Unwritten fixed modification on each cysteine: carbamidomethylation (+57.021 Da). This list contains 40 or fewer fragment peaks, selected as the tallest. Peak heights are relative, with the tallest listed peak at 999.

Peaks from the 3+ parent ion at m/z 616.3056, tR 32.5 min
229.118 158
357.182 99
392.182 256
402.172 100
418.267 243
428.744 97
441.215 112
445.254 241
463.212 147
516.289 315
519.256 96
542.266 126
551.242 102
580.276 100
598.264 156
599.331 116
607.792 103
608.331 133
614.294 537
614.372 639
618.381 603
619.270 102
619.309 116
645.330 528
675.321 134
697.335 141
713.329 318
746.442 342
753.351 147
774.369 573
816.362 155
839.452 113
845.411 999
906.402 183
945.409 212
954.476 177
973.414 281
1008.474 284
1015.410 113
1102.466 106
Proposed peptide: SMLHEVM[Oxidation]EQQTVSIAK [strong]
Modifications: oxidation on M7
Calculated monoisotopic mass: 1845.8965 Da
Bonds covered: 6 of 15
Ion assignments:
* 418.267 = y4
* 618.381 = y6
* 746.442 = y7
* 598.264 = b5
* 697.335 = b6
* 973.414 = b8
* 551.242 = b9^2
* 428.744 = y8-H2O^2

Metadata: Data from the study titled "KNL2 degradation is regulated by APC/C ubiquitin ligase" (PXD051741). Material from Arabidopsis thaliana was analysed. Digestion protease: trypsin. The spectra were recorded on maXis.